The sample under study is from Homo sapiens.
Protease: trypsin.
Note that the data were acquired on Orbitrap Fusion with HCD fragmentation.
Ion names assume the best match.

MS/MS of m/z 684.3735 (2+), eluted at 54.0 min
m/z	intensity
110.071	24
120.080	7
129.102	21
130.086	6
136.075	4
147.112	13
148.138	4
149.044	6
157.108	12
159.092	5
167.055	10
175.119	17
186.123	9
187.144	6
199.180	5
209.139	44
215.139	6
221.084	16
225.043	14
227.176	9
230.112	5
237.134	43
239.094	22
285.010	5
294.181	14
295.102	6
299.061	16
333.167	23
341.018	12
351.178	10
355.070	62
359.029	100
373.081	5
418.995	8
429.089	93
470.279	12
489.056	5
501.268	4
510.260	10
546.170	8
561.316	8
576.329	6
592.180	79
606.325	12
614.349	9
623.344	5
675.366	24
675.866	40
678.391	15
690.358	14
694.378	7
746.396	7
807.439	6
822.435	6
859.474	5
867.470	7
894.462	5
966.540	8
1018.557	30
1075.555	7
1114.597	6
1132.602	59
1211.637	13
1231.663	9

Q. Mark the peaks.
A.
ion	m/z
y_1	175.119
y_4	561.316
y_5	690.358
y_9	1114.597
y_10	1211.637
y_10^2+	606.325
b_6	678.391
b_7	807.439
b_8	894.462
y_1-H2O	157.108
b_2-NH3	237.134
prec-H2O^2+	675.366
prec-NH3^2+	675.866
immonium W	159.092

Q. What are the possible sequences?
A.
- RPPVLDESWIR | very strong, 99%
Apparently also in the isolation window: HVNPVQALSEFK/2 at m/z 684.87, with y_1 147.112, y_2 294.181, b_3 351.178, y_4 510.260, y_5 623.344, y_6 694.378, b_7 746.396, y_7 822.435, b_8 859.474, y_9 1018.557, b_10 1075.555, y_10 1132.602, y_11 1231.663